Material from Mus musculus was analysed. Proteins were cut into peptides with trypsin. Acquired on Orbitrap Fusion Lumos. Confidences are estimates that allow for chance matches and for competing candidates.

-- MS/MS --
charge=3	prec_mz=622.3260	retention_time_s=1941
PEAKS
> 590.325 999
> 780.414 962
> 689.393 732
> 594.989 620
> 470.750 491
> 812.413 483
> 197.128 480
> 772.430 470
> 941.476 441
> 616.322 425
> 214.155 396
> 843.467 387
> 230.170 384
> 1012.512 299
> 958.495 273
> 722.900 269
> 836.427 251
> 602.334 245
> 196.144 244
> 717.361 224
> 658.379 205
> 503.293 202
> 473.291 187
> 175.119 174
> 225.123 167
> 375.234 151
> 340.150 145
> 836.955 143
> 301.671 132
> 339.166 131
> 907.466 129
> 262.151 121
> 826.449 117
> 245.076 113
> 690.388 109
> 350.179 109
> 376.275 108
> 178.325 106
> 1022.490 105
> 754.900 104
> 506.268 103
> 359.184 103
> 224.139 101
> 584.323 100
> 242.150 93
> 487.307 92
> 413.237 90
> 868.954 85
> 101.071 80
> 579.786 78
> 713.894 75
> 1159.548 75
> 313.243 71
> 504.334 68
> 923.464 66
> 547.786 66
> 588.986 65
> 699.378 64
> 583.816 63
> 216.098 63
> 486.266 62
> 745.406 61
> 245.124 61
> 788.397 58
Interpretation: QLDEK(tmt)DAM(ox)VSQLSR
Estimated confidence: secure, 99%
Competing matches: none found
Molecular formula: C74[13C]4H134N21[15N]O28S; Calculated mass: 1863.9563 Da; Error: -0.1 ppm; Matched intensity: 79%; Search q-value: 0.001
Matched peaks:
mz,ion
101.07,a1
175.12,y1
214.16,a2
216.10,int SQ
224.14,b2-H2O
225.12,b2-NH3
230.17,tag ion
242.15,b2
245.08,int DE
245.12,y2-NH3
262.15,y2
339.17,b3-H2O
340.15,b3-NH3
375.23,y3
413.24,b5-H2O++
470.75,b6-H2O++
473.29,int K(tmt)D
486.27,y4-NH3
487.31,int EK(tmt)
503.29,y4
506.27,b7-H2O++
579.79,b8-H2O++
584.32,int DEK(tmt)-H2O
590.33,y5
602.33,int DEK(tmt)
616.32,prec-H2O+++
689.39,y6
717.36,int DEK(tmt)D
722.90,y11-CH4SO++
754.90,y11++
772.43,y7-CH4SO
780.41,y12-CH4SO++
812.41,y12++
826.45,b5-NH3
836.43,y7
836.96,y13-CH4SO++
843.47,y8-CH4SO
868.95,y13++
907.47,y8
941.48,b6-NH3
958.50,b6
1012.51,b7-NH3
1022.49,y9
1159.55,b8-NH3